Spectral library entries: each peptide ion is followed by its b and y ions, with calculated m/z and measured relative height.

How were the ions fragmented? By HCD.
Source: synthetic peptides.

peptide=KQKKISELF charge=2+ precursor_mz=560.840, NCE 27
166.086 9 y1
257.161 3 b2
279.170 12 y2
385.256 3 b3
421.758 9 b7^2
478.300 100 b8^2
495.245 2 y4
496.792 6 y8^2
513.351 3 b4
626.435 6 b5
713.467 2 b6
736.424 5 y6
842.509 11 b7
864.519 15 y7
955.594 7 b8
992.578 15 y8

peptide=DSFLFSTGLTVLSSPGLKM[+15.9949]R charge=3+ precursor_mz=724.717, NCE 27
203.066 6 b2
350.135 35 b3
463.219 19 b4
552.316 3 y10^2
602.840 5 y11^2
610.287 4 b5
659.382 4 y12^2
687.892 19 y13^2
717.408 8 y6
738.416 15 y14^2
781.932 60 y15^2
804.440 7 y7
855.466 100 y16^2
891.472 14 y8
912.008 30 y17^2
985.543 7 y18^2
1004.556 12 y9
1103.624 4 y10
1204.672 4 y11

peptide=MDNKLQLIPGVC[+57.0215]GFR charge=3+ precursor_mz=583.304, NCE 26
175.119 1 y1
247.075 1 b2
361.118 1 b3
365.681 4 b6^2
379.209 1 y3
396.695 58 y7^2
422.223 14 b7^2
453.237 2 y8^2
478.765 2 b8^2
489.213 1 b4
539.240 3 y4
602.297 2 b5
638.308 2 y5
695.329 7 y6
730.355 10 b6
751.419 2 y13^2
792.382 100 y7
808.932 1 y14^2
843.439 43 b7
905.466 1 y8
956.523 12 b8
1018.550 1 y9

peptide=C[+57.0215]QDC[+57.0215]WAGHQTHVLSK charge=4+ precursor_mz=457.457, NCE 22
147.113 3 y1
234.145 8 y2
289.096 3 b2
317.179 6 y8^3
336.186 11 y9^3
347.229 12 y3
359.865 15 y10^3
404.123 4 b3
421.891 4 y11^3
446.297 11 y4
461.177 13 b11^3
475.235 18 y12^3
494.200 8 b12^3
503.775 100 y9^2
513.577 52 y13^3
531.894 3 b13^3
539.294 67 y10^2
556.263 3 y14^3
564.154 19 b4
632.333 16 y11^2
691.262 14 b11^2
750.233 9 b5
812.462 3 y7

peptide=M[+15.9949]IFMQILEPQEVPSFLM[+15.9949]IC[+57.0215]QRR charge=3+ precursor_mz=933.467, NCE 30
175.119 16 y1
261.127 43 b2
408.195 60 b3
539.236 8 b4
662.337 8 y10^2
780.378 9 b6
888.948 100 y14^2
953.469 31 y15^2
1010.011 59 y16^2
1066.553 30 y17^2
1130.583 28 y18^2
1196.103 25 y19^2
1269.637 22 y20^2

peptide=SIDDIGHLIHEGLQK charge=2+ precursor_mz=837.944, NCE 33
147.113 21 y1
201.123 63 b2
275.171 32 y2
316.150 27 b3
388.255 10 y3
431.177 92 b4
445.277 60 y4
537.806 28 y9^2
544.261 16 b5
551.288 6 b10^2
566.317 32 y10^2
574.320 45 y5
601.283 10 b6
615.809 10 b11^2
622.859 59 y11^2
644.320 49 b12^2
680.373 41 y12^2
700.862 28 b13^2
711.378 100 y6
737.886 54 y13^2
738.342 61 b7
764.891 47 b14^2
794.428 8 y14^2
824.462 66 y7
851.426 62 b8
937.547 58 y8
964.510 48 b9
1074.605 38 y9
1101.569 22 b10
1131.627 98 y10
1230.611 21 b11
1244.711 13 y11
1287.633 16 b12
1359.738 8 y12
1400.717 22 b13
1474.765 21 y13
1528.775 7 b14

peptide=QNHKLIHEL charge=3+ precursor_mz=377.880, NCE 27
132.102 100 y1
190.587 4 b3^2
261.145 11 y2
312.689 8 y5^2
376.737 30 y6^2
398.203 87 y3
445.266 38 y7^2
500.770 82 b8^2
502.288 49 y8^2
508.263 7 b4
511.287 54 y4
624.372 53 y5
752.466 18 y6

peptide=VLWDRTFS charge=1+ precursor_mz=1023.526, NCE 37
213.160 35 b2
253.118 8 y2
510.267 100 y4
514.266 13 b4
670.367 45 b5
771.415 11 b6
811.373 9 y6
918.483 16 b7

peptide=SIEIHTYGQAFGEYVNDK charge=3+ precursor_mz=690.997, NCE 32
147.113 36 y1
201.123 50 b2
262.140 11 y2
376.183 50 y3
475.251 13 y4
580.309 9 b5
638.314 46 y5
681.357 12 b6
767.357 16 y6
824.378 100 y7
901.441 12 b8
971.447 44 y8
1029.500 37 b9
1100.537 38 b10

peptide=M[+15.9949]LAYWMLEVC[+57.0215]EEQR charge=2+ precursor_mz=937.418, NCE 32
175.119 10 y1
261.127 98 b2
303.178 18 y2
332.164 100 b3
432.220 9 y3
495.227 14 b4
561.263 8 y4
681.307 8 b5
721.293 35 y5
812.347 7 b6
820.362 43 y6
925.431 1 b7
949.404 58 y7
1062.488 74 y8
1193.529 80 y9
1379.608 65 y10
1542.672 30 y11
1613.709 11 y12